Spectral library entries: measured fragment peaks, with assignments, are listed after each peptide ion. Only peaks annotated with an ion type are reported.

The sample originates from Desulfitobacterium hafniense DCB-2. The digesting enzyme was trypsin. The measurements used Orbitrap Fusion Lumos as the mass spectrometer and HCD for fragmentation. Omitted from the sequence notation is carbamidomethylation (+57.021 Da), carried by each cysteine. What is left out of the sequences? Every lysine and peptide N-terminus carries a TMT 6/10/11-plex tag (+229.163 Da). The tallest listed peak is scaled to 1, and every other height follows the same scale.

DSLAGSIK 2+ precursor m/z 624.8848
230.171=1.000 = whole tag,376.277=0.496 = y1,345.199=0.458 = b1
432.231=0.417 = b2,704.453=0.378 = y5,545.316=0.357 = b3
633.416=0.349 = y4,760.406=0.292 = b6,904.569=0.292 = y7
616.353=0.281 = b4,517.321=0.271 = a3,404.237=0.234 = a2
489.362=0.209 = y2,673.374=0.183 = b5,732.412=0.141 = a6
873.490=0.132 = b7,817.539=0.115 = y6,615.879=0.114 = prec-H2O++
742.396=0.095 = b6-H2O,576.395=0.075 = y3,855.480=0.068 = b7-H2O
Certainty: confident, 99%

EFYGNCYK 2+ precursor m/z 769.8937
230.171=1.000 = whole tag,359.214=0.653 = b1,506.283=0.370 = b2
870.437=0.310 = y5,331.219=0.306 = a1,376.277=0.267 = y1
1033.500=0.250 = y6,669.346=0.225 = b3,1180.568=0.193 = y7
478.288=0.177 = a2,699.372=0.167 = y3,840.411=0.162 = b5
972.448=0.153 = a6,539.341=0.148 = y2,641.352=0.145 = a3
1000.443=0.116 = b6,726.369=0.100 = b4,136.076=0.092 = imm. Y
813.414=0.078 = y4,761.379=0.072 = prec-NH3++,812.416=0.070 = a5
1135.515=0.044 = a7,1163.507=0.038 = b7
Certainty: confident, 99%

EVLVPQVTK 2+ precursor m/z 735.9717
801.507=1.000 = y5,571.368=0.888 = b3,458.284=0.585 = b2
670.437=0.464 = b4,359.215=0.447 = b1,230.171=0.330 = whole tag
477.326=0.234 = y2,376.278=0.172 = y1,430.289=0.155 = a2
331.220=0.138 = a1,576.395=0.138 = y3,226.119=0.130 = internal-PQ
900.576=0.118 = y6,543.373=0.117 = a3,642.442=0.081 = a4
325.189=0.065 = internal-VPQ,1013.660=0.059 = y7,704.454=0.056 = y4
895.550=0.041 = b6,1112.729=0.034 = y8,687.427=0.026 = y4-NH3
783.497=0.025 = y5-H2O,213.161=0.021 = internal-VL,426.237=0.021 = internal-PQVT
198.124=0.020 = internal-PQ-CO
Certainty: confident, 99%